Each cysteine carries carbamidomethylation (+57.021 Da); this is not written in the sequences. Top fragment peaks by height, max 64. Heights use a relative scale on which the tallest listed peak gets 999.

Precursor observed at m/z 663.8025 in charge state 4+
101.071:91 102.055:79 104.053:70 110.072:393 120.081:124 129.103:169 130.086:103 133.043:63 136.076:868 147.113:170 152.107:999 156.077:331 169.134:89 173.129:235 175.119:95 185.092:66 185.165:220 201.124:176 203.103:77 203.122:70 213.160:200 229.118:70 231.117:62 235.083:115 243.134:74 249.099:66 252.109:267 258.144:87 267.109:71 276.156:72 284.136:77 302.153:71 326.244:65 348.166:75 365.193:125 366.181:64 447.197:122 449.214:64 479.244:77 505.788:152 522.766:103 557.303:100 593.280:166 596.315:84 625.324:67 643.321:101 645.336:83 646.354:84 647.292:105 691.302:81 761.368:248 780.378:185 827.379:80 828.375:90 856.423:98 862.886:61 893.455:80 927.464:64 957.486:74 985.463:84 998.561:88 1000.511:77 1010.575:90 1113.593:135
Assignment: NHIGGNAYTEDCEGIQIHK(+68.03)YGAH, probability 90%
Chemical formula: C114H166N34O38S | Theoretical neutral mass: 2651.1823 Da | Backbone bonds with an ion: 11 of 22 | Protein's organism: Escherichia coli | Termini: one end was not made by the enzyme | Order taken from the database: N1-H2, G4-N6, A7-Y8, E10-E13, G14-I17, G21-A22
Peaks accounted for:
* 101.07 = imm. Q
* 102.06 = imm. E
* 110.07 = imm. H
* 133.04 = imm. C(cam)
* 136.08 = imm. Y
* 156.08 = y1
* 231.12 = b5-H2O^2+
* 235.08 = b2-NH3
* 252.11 = b2
* 284.14 = y3
* 348.17 = b3-NH3
* 365.19 = b3
* 447.20 = y4
* 593.28 = b6
* 596.32 = y10^2+
* 643.32 = y5
* 647.29 = b7-NH3
* 780.38 = y6
* 827.38 = b8
* 862.89 = y14^2+

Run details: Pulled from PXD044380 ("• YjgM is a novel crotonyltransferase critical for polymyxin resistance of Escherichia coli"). Organism(s): Escherichia coli. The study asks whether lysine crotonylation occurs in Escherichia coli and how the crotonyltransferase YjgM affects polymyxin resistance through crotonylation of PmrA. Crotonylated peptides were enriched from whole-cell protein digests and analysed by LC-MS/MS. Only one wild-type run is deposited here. Experimental condition: material: whole-cell protein; genotype: wild type; extract: crotonyl-lysine peptide enrichment. The digestion used trypsin. Instrument and fragmentation method: Q Exactive, HCD.